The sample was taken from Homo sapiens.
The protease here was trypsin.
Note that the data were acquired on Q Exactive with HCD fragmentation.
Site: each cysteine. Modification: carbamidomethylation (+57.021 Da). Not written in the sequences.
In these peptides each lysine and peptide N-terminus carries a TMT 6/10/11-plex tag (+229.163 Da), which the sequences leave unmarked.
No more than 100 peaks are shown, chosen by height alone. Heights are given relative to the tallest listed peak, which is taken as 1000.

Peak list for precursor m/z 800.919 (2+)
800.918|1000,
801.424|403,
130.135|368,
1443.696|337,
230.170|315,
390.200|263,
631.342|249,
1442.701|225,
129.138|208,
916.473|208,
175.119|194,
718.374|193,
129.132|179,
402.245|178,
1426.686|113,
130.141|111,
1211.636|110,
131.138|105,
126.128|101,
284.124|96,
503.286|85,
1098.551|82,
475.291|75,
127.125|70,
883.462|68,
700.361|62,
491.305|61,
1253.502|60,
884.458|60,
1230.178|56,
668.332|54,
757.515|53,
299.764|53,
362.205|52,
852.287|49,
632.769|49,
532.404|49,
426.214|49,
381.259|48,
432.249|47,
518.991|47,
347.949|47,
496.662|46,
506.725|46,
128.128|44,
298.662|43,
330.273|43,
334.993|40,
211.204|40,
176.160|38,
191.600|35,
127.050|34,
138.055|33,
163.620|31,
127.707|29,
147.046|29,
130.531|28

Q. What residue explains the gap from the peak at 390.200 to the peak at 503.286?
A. The peaks are 113.086 apart, matching leucine or isoleucine (L/I) with residue mass 113.084.

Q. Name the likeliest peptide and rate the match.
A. CLGASPTPGEVQR
Est. probability: 99%
Alternative assignments: -

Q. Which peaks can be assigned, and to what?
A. 175.12 -> y1, 402.25 -> y3, 883.46 -> y8, 1098.55 -> y11, 1211.64 -> y12, 390.20 -> b1, 503.29 -> b2, 631.34 -> b4, 718.37 -> b5, 916.47 -> b7, 668.33 -> y6-NH3, 700.36 -> b5-H2O, 362.21 -> a1, 475.29 -> a2, 800.92 -> precursor 2+, 284.12 -> internal PGE, 230.17 -> intact tag, 126.13 -> tag reporter, 127.13 -> tag reporter, 128.13 -> tag reporter, 129.13 -> tag reporter, 129.14 -> tag reporter, 130.14 -> tag reporter, 130.14 -> tag reporter, 131.14 -> tag reporter, 801.42 -> precursor 2+ 13C, 884.46 -> y8 13C

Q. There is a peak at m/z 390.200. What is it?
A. m/z 390.200 is assigned as b1, that is, the first residue (C), charge 1+.

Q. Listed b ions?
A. b1, b2, b4, b5 and b7.

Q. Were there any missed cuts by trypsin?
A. Zero missed sites.

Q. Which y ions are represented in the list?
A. y1, y3, y8, y11 and y12.